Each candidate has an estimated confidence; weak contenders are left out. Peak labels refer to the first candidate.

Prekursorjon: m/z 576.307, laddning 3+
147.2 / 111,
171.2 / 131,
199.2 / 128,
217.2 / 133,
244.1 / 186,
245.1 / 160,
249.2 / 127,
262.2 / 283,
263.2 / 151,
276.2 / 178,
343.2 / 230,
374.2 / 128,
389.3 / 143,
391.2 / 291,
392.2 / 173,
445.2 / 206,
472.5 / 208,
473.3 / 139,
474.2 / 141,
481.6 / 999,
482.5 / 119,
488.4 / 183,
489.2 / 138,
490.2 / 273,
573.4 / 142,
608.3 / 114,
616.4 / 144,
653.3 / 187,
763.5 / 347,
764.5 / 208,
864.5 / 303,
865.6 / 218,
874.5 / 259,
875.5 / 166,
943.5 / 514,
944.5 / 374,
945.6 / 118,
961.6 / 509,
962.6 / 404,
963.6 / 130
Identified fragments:
  481.6 y8++
  961.6 y8+
  763.5 y6+
  864.5 y7+
  391.2 b3+
  262.2 b2+
  490.2 b4+
  472.5 y8-H2O++
  764.5 y6+ iso1
  653.3 b5+
  244.1 b2-H2O+
  488.4 y4+
  276.2 y2+
  616.4 y5+
  389.3 y3+
  374.2 b3-NH3+
  147.2 y1+
Peptide: FNEVYLPTFQVIEK
Certainty: confident
Not ruled out: none
Order taken from the database: F1-N2

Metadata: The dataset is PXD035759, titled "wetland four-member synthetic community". Recorded for this sample: organism: Ruminiclostridium cellulolyticum + Desulfovibrio vulgaris + Methanospirillum hungatei + Methanosaeta concilii; strain: H10 + Hildenborough + JF-1 + GP6; material: cells (quad-culture cell pellet); medium: modified VM medium with 10 g/L cellulose. Proteins were subjected to digestion with trypsin. Fragmentation was carried out by HCD, with LTQ Orbitrap Elite as the instrument. Fragment m/z values are accurate only to about 0.5.